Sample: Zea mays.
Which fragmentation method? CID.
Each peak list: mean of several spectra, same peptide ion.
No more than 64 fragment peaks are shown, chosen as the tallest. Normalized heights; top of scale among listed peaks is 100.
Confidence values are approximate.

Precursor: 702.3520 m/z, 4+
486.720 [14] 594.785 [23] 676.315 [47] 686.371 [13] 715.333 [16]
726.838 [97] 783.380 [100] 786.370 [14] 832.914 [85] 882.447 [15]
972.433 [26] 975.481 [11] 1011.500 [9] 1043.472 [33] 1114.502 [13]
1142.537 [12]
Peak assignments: 686.371 y6 | 594.785 y10++ | 676.315 y11++ | 726.838 y12++ | 783.380 y13++ | 832.914 y14++ | 882.447 y15++ | 975.481 y17++ | 715.333 b6 | 786.370 b7 | 972.433 b9 | 1043.472 b10 | 1142.537 b11
Interpretation: LIAEC[+57.0215]QAADAVVLTYAC[+57.0215]DRPATLER
Confidence: 90%
Mods: carbamidomethylation on C5 and carbamidomethylation on C17 | Monoisotopic mass: 2805.3789 Da | Backbone bonds with an ion: 11 of 24 | Residues the ladder does not order: L1-Q6, A16-R19, P20-R25